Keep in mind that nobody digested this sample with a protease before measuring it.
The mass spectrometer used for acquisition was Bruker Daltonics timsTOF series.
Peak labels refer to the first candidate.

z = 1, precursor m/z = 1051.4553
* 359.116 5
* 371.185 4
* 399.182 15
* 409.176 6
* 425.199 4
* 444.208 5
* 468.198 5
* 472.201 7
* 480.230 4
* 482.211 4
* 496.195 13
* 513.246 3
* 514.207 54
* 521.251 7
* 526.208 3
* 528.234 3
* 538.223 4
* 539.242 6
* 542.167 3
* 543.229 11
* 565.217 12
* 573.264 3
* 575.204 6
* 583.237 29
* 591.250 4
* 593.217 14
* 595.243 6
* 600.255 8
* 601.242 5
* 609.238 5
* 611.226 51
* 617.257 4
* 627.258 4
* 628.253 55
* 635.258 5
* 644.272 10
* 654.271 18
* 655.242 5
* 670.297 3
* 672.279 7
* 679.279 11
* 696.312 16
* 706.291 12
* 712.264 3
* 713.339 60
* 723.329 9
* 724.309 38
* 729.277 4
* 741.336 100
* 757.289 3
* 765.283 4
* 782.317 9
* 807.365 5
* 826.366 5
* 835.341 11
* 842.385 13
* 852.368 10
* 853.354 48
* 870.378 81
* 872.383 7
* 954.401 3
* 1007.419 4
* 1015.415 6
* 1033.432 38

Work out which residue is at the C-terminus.
Y, that is, tyrosine.

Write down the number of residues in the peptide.
Residue count: 9.

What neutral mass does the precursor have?
It comes to 1050.448 Da, via (m/z − 1.00728) × 1.

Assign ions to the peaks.
int. EDN = 359.116, a4 = 371.185, b4 = 399.182, int. EDNL = 472.201, b5-H2O = 496.195, b5 = 514.207, a6 = 600.255, b6-NH3 = 611.226, b6 = 628.253, y5-H2O = 635.258, a7 = 713.339, b7-H2O = 723.329, b7-NH3 = 724.309, b7 = 741.336, y6-NH3 = 765.283, y6 = 782.317, y7-H2O = 835.341, a8 = 842.385, b8-H2O = 852.368, y7 = 853.354, b8 = 870.378, y8 = 954.401, precursor-H2O = 1033.432

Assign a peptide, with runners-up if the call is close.
PTAEDNLEY (secure)

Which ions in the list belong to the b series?
b4, b5, b6, b7 and b8.

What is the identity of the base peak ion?
m/z: 741.336 | Ion: b7 | Description: the first 7 residues (PTAEDNL), charge 1+

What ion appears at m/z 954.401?
The ion observed at m/z 954.401 is y8. It represents the last 8 residues (TAEDNLEY), charge 1+.

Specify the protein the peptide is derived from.
Crk-like protein (CRKL, P46109), residues 119 to 127.